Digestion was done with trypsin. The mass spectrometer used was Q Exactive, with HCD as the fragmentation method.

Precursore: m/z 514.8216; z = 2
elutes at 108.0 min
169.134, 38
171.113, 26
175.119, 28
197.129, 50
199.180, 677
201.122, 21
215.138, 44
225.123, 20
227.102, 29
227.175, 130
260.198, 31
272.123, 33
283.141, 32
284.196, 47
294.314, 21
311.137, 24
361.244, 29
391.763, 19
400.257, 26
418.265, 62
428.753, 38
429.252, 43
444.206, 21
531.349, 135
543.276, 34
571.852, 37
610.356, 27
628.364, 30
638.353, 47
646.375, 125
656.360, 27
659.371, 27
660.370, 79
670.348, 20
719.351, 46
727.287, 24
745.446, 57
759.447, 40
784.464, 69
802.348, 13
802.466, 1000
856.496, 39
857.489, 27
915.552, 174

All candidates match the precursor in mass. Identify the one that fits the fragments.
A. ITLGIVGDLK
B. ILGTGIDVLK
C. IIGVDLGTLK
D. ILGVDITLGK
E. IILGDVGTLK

Answer: C, IIGVDLGTLK. Matched fragment ions of the b and y series: 3 for A, 6 for B, 10 for C, 8 for D and 6 for E.

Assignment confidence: 99%
Peaks accounted for:
171.11 int. IG
197.13 int. TL-H2O
199.18 a2
215.14 int. TL
227.18 b2
260.20 y2
272.12 int. GVD
284.20 b3
361.24 y3
400.26 y4-H2O
418.27 y4
531.35 y5
628.36 y6-H2O
646.38 y6
745.45 y7
802.47 y8
915.55 y9